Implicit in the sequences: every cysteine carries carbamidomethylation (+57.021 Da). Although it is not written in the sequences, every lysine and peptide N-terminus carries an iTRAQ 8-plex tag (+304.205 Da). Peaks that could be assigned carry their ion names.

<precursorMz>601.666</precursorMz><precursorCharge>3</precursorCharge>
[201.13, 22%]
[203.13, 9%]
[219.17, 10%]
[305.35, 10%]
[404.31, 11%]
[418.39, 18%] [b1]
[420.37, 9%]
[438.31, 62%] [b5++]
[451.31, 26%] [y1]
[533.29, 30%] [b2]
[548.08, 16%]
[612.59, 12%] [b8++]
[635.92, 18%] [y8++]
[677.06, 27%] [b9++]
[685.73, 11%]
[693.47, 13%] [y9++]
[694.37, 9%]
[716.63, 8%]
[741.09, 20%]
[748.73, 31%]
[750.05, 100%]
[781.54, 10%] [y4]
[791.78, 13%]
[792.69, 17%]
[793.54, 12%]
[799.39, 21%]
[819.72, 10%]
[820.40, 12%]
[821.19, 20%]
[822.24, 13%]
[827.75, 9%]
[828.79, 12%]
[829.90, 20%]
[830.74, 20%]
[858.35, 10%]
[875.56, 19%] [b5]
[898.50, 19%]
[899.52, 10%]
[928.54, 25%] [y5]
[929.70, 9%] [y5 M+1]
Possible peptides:
#1 IDRADFSNEK, 99%
PTMs: only the fixed ones | Monoisotopic mass: 1801.9784 Da | Intensity explained: 36%

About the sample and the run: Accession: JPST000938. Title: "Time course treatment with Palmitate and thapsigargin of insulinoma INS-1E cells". The specimen is from Rattus rattus. Rat INS-1E insulinoma cells were treated with palmitate or thapsigargin over a time course (0, 4, 16, 24 h) in biological duplicate, each set labelled with iTRAQ 8-plex. The study maps the beta-cell proteome response to lipotoxicity and ER stress. Sample conditions: material: INS-1E insulinoma cells; strain: INS-1E. Digestion protease: trypsin. Acquisition: CID on LTQ Orbitrap Velos. Low-resolution MS/MS; allow 0.5 m/z on fragment masses.